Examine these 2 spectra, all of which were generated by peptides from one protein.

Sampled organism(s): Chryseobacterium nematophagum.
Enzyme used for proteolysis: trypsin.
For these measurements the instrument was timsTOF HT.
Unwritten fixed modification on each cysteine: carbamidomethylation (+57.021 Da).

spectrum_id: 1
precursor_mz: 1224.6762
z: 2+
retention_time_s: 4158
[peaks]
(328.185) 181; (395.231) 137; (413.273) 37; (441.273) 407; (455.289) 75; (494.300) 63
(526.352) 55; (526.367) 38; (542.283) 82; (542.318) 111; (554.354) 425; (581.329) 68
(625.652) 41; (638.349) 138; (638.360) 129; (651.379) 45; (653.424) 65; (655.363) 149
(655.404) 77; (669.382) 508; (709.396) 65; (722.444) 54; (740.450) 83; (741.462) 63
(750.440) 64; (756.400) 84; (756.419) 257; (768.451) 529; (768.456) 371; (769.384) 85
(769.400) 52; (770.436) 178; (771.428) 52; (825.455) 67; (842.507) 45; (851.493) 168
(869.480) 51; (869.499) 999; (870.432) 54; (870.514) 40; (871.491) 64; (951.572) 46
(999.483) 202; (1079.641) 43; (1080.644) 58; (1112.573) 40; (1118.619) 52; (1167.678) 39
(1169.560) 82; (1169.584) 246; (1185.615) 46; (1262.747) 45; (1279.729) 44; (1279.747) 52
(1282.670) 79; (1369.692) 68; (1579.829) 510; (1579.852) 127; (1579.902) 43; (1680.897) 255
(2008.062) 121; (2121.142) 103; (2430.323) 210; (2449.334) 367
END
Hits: {"DVLLLDVTPLSLGIETMGSVFTK": "very strong"}
What each peak is: 395.231 [y3], 494.300 [y4], 581.329 [y5], 638.349 [y6], 769.384 [y7], 870.432 [y8], 999.483 [y9], 1112.573 [y10], 1169.584 [y11], 1282.670 [y12], 1369.692 [y13], 1579.829 [y15], 1680.897 [y16], 2008.062 [y19], 2121.142 [y20], 328.185 [b3], 441.273 [b4], 554.354 [b5], 669.382 [b6], 768.451 [b7], 869.499 [b8], 1079.641 [b10], 1279.747 [b12], 651.379 [b6-18], 750.440 [b7-18], 851.493 [b8-18], 413.273 [a4], 740.450 [a7], 455.289 [LLLD internal], 1080.644 [b10 iso1]

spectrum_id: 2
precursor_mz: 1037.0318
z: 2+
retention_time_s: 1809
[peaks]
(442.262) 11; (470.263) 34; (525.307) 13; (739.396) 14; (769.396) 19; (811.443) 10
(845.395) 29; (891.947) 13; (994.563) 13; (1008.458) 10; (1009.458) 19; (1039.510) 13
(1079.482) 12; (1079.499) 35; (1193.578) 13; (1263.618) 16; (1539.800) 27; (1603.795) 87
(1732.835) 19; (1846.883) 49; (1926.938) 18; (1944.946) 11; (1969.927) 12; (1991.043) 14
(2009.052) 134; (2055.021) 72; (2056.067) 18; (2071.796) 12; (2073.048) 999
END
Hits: {"IINEPTAAALAYGM[+15.9949]DKNHK": "very strong"}
What each peak is: 845.395 [y7], 1008.458 [y8], 1079.499 [y9], 1263.618 [y11], 1603.795 [y15], 1732.835 [y16], 1846.883 [y17], 470.263 [b4], 739.396 [b7], 994.563 [b10], 1926.938 [b18], 1539.800 [y15-64], 2073.048 [prec]

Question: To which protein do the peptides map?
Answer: Chaperone protein DnaK (dnaK, A0A3M7LBM4).

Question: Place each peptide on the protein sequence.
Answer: IINEPTAAALAYGMDKNHK (166-184), DVLLLDVTPLSLGIETMGSVFTK (382-404).

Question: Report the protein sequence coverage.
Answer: 7% (42 of 630 residues).